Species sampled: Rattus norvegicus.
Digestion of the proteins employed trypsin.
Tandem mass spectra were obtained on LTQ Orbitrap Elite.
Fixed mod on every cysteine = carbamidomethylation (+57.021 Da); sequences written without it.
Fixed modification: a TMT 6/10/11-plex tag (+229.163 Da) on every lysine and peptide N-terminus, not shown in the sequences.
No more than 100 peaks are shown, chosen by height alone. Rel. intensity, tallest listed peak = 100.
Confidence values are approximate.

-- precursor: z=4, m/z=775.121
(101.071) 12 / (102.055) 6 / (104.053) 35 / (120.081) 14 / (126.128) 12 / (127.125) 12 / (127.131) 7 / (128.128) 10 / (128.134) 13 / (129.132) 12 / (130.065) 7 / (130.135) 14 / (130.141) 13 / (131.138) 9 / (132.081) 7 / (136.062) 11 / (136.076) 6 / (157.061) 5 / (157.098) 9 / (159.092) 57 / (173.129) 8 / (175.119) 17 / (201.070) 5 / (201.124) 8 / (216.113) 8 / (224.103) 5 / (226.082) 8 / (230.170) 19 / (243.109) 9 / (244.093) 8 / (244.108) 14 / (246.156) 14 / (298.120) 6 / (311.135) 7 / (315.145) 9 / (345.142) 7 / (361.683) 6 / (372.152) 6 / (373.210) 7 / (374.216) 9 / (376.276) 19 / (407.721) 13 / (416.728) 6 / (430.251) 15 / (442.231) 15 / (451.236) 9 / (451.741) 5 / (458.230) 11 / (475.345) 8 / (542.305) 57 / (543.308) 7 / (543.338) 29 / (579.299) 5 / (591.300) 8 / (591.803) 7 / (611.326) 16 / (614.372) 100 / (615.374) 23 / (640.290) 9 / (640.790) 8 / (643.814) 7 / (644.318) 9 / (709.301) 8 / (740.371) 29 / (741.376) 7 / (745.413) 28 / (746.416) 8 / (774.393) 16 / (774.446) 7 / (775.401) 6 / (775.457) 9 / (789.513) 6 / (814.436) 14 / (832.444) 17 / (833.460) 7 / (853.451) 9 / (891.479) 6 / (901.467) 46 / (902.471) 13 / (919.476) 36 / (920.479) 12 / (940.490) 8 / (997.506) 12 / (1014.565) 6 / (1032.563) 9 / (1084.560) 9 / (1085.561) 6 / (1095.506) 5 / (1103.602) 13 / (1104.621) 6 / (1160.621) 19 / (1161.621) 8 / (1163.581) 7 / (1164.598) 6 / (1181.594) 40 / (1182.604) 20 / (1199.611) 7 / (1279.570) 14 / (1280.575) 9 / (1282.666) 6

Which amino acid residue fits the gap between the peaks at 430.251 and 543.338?
The spacing comes out at 113.087. That corresponds to leucine or isoleucine (L/I), residue mass 113.084.

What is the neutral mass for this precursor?
Using (m/z − 1.00728) × 4, the mass is 3096.455 Da.

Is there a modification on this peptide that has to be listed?
Yes. What should be reported: phosphorylation on S22.

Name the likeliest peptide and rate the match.
#1 AELAMSSLAGWQNETPSGSLES[Phospho]PAQAR (99%)

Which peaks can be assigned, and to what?
175.12: y1 | 246.16: y2 | 374.22: y3 | 542.31: y5 | 709.30: y6 | 1279.57: y12 | 640.29: y12^2 | 430.25: b2 | 543.34: b3 | 614.37: b4 | 745.41: b5 | 832.44: b6 | 919.48: b7 | 1032.56: b8 | 1103.60: b9 | 1160.62: b10 | 611.33: y6-98 | 740.37: y7-98 | 853.45: y8-98 | 940.49: y9-98 | 997.51: y10-98 | 1181.59: y12-98 | 591.30: y12-98^2 | 814.44: b6-18 | 901.47: b7-18 | 891.48: a7 | 173.13: SL-28 internal | 201.12: SL internal | 216.11: GW-28 internal | 226.08: NE-18 internal | 243.11: QN internal | 244.09: NE internal | 244.11: GW internal | 315.15: WQ internal | 345.14: NET internal | 372.15: QNE internal | 442.23: PSGSL internal | 101.07: imm(Q) | 102.06: imm(E) | 104.05: imm(M) | 159.09: imm(W) | 230.17: intact tag | 126.13: tag reporter | 127.13: tag reporter | 127.13: tag reporter | 128.13: tag reporter | 128.13: tag reporter | 129.13: tag reporter | 130.14: tag reporter | 130.14: tag reporter | 131.14: tag reporter | 543.31: y5 isotope | 591.80: y12-98^2 isotope | 615.37: b4 isotope | 640.79: y12^2 isotope | 741.38: y7-98 isotope | 746.42: b5 isotope | 902.47: b7-18 isotope | 920.48: b7 isotope | 1161.62: b10 isotope | 1182.60: y12-98 isotope | 1280.58: y12 isotope